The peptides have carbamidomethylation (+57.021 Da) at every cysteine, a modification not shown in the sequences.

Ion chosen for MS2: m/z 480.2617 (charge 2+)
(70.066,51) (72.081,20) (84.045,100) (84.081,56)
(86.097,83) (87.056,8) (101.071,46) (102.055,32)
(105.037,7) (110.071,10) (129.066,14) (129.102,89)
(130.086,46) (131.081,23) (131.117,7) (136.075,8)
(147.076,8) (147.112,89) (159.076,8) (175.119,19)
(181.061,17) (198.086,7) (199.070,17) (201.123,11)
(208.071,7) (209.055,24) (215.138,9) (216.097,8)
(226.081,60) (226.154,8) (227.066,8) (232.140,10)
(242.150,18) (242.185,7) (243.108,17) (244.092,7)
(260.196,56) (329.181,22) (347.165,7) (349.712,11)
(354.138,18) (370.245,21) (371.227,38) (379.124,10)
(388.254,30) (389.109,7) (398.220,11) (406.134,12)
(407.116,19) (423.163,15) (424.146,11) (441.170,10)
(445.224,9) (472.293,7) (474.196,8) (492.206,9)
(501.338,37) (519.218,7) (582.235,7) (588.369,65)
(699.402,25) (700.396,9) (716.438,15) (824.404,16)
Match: ENQSLQIK
Chance of being right: 99%
Could also be: none close
Mods: none
Monoisotopic mass: 958.5084 Da
Explained intensity: 69%
Backbone bonds with an ion: 6 of 7
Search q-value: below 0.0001
Precursor neutral mass: 958.509 Da
Order not shown by the fragments: E1-N2
Fragment matches:
(70.066,51) [?] (72.081,20) [?] (84.045,100) [E-H2O immonium] (84.081,56) [K-NH3 immonium]
(86.097,83) [L/I immonium] (87.056,8) [N immonium] (101.071,46) [Q immonium] (102.055,32) [a1]
(105.037,7) [?] (110.071,10) [?] (129.066,14) [?] (129.102,89) [y1-H2O]
(130.086,46) [y1-NH3] (131.081,23) [?] (131.117,7) [?] (136.075,8) [?]
(147.076,8) [?] (147.112,89) [y1] (159.076,8) [?] (175.119,19) [?]
(181.061,17) [?] (198.086,7) [?] (199.070,17) [?] (201.123,11) [internal-SL]
(208.071,7) [?] (209.055,24) [?] (215.138,9) [?] (216.097,8) [a2]
(226.081,60) [b2-H2O] (226.154,8) [?] (227.066,8) [b2-NH3] (232.140,10) [?]
(242.150,18) [internal-LQ] (242.185,7) [y2-H2O] (243.108,17) [internal-NQ] (244.092,7) [b2]
(260.196,56) [y2] (329.181,22) [internal-QSL] (347.165,7) [?] (349.712,11) [y6-H2O++]
(354.138,18) [b3-H2O] (370.245,21) [y3-H2O] (371.227,38) [y3-NH3] (379.124,10) [?]
(388.254,30) [y3] (389.109,7) [?] (398.220,11) [?] (406.134,12) [?]
(407.116,19) [?] (423.163,15) [?] (424.146,11) [?] (441.170,10) [b4-H2O]
(445.224,9) [?] (472.293,7) [?] (474.196,8) [?] (492.206,9) [?]
(501.338,37) [y4] (519.218,7) [?] (582.235,7) [?] (588.369,65) [y5]
(699.402,25) [y6-NH3] (700.396,9) [?] (716.438,15) [?] (824.404,16) [?]

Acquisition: The study covers Macaca mulatta and Rattus norvegicus. Proteolytic enzyme: trypsin. MS used: Q Exactive.